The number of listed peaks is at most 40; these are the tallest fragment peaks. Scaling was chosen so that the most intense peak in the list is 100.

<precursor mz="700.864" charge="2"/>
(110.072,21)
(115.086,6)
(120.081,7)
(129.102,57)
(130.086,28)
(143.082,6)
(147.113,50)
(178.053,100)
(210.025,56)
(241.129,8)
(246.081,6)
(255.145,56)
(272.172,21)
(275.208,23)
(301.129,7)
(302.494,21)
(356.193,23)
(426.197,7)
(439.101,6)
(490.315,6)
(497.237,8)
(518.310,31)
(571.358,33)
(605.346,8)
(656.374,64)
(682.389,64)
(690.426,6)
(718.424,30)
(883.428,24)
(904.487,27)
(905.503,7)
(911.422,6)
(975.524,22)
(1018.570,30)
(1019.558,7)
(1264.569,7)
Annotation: 120.08 F immonium | 129.10 y1-H2O | 130.09 y1-NH3 | 147.11 y1 | 241.13 b2-NH3 | 275.21 y2 | 426.20 y3 | 490.32 a4 | 497.24 y4 | 518.31 b4 | 605.35 b5 | 690.43 a6 | 718.42 b6 | 883.43 y8 | 904.49 b8 | 975.52 b9
Best candidate: TRFISLGEAC[+47.9847]KK
Assignment confidence: fairly confident, 90%
PTMs: trioxidation on C10
Matched intensity: 38%
Protein match: Complement C3 (C3, P01024)
Position in protein: 711-722
Species: Homo sapiens
Neutral mass: 1399.713 Da
Order not shown by the fragments: T1-I4, G7-E8

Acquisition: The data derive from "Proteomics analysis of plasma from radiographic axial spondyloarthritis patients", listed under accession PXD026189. organism=Homo sapiens. The protein sample was treated with trypsin for digestion. Acquisition was done on Q Exactive HF.